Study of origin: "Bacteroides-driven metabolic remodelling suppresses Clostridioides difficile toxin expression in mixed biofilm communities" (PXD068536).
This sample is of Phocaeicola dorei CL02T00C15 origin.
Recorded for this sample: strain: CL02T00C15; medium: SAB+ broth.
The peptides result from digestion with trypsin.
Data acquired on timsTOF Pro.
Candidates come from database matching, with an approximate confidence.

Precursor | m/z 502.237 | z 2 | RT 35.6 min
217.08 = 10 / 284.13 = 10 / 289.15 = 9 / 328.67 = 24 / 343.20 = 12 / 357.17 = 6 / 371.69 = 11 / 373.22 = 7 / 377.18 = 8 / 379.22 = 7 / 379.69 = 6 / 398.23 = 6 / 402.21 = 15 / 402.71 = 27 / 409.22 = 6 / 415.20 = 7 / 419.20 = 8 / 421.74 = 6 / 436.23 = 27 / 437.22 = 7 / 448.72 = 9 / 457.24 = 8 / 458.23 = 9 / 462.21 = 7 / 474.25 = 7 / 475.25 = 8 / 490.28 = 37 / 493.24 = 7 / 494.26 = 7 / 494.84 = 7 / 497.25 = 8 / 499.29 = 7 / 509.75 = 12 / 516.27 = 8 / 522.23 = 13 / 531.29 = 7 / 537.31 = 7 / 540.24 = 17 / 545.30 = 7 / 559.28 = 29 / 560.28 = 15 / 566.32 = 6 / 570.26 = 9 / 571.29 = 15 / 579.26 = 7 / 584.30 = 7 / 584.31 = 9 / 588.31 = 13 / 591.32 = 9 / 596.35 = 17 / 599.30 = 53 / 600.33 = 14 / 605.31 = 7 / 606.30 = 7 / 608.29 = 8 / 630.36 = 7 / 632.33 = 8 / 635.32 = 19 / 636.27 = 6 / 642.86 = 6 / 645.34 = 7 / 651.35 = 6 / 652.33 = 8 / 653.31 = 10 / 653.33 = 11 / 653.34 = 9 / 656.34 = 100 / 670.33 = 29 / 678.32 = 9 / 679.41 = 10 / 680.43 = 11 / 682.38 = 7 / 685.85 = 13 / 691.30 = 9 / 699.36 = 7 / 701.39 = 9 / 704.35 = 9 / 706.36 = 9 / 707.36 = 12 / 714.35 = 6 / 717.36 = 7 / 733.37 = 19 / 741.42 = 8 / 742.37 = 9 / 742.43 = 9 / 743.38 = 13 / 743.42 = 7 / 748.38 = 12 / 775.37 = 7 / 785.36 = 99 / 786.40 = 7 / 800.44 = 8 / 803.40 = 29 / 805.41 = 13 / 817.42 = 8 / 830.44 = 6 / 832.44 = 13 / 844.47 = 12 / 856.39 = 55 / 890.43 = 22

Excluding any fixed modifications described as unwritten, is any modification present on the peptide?
Nope.

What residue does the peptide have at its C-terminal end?
Arginine, written R.

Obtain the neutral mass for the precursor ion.
(m/z − 1.00728) × 2 = 1002.459 Da.

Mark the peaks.
436.23 → y3 +FNR
599.30 → y4 +Y
670.33 → y5 +A
785.36 → y6 +D
856.39 → y7 +A
419.20 → y3-NH3
653.31 → y5-NH3
493.24 → p-H2O²⁺

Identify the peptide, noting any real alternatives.
FADAYFNR, probability 99%

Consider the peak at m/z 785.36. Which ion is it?
The signal at m/z 785.36 corresponds to y6, namely the last 6 residues (DAYFNR), charge 1+.

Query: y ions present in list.
y3, y4, y5, y6 and y7.